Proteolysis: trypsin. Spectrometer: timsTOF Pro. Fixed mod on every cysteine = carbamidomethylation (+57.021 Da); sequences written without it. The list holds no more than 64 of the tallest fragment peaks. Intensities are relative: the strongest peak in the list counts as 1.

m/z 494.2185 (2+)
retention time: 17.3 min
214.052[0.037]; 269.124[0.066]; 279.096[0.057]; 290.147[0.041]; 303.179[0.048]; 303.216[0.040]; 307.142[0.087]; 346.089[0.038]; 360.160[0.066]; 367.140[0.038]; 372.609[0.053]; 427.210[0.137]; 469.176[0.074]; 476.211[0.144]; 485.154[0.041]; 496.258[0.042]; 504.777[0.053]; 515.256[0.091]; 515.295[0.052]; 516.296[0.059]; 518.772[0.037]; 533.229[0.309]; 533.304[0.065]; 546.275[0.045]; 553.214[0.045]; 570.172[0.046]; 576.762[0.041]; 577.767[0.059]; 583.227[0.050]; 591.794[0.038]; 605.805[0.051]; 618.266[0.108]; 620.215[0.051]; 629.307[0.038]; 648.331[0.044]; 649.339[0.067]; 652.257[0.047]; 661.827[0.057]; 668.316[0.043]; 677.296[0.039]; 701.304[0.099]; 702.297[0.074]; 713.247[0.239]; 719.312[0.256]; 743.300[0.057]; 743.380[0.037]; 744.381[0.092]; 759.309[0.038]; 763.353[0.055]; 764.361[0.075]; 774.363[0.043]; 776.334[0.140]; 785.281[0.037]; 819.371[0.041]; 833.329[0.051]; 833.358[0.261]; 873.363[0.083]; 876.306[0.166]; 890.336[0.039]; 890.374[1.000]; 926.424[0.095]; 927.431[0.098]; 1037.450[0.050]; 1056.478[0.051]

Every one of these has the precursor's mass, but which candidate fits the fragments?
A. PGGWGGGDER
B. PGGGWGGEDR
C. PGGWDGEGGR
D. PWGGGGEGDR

Best fit: B
Compare the matched b and y ions: 5 for A, 9 for B, 3 for C and 4 for D.

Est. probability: 99%
Identified fragments: 269.124: b4 | 290.147: y2 | 360.160: y6 2+ | 476.211: y4 | 533.229: y5 | 701.304: y6-H2O | 719.312: y6 | 759.309: y7-NH3 | 776.334: y7 | 833.358: y8 | 890.374: y9